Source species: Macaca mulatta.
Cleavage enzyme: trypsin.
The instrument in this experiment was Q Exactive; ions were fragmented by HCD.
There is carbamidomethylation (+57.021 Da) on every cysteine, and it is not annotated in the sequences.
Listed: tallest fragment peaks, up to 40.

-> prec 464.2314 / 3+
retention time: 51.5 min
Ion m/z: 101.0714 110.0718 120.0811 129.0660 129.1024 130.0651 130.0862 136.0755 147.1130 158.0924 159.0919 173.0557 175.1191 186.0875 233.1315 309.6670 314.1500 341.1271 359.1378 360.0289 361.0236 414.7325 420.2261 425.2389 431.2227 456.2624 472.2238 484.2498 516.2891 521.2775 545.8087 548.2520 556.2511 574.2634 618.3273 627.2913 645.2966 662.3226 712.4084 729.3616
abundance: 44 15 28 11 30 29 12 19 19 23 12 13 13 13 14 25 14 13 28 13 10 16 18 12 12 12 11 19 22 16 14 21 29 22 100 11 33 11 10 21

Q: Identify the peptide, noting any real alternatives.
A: KN[+0.9840]GWSAQPTCIK, probable, 95%

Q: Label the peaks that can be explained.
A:
ion	m/z
immonium Q	101.0714
y1-H2O+	129.1024
y1-NH3+	130.0862
y1+	147.1130
immonium W	159.0919
int N[+0.9840]G	173.0557
y5++	309.6670
b6-H2O++	314.1500
int PTC-H2O	341.1271
int PTC	359.1378
y3+	420.2261
int PTCI	472.2238
y4+	521.2775
b5-H2O+	556.2511
b5+	574.2634
y5+	618.3273
b6-H2O+	627.2913
b6+	645.2966
y6-NH3+	729.3616

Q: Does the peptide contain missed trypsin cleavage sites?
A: Yes, 1; the enzyme did not cut after K1.

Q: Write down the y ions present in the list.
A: y1, y3, y4 and y5.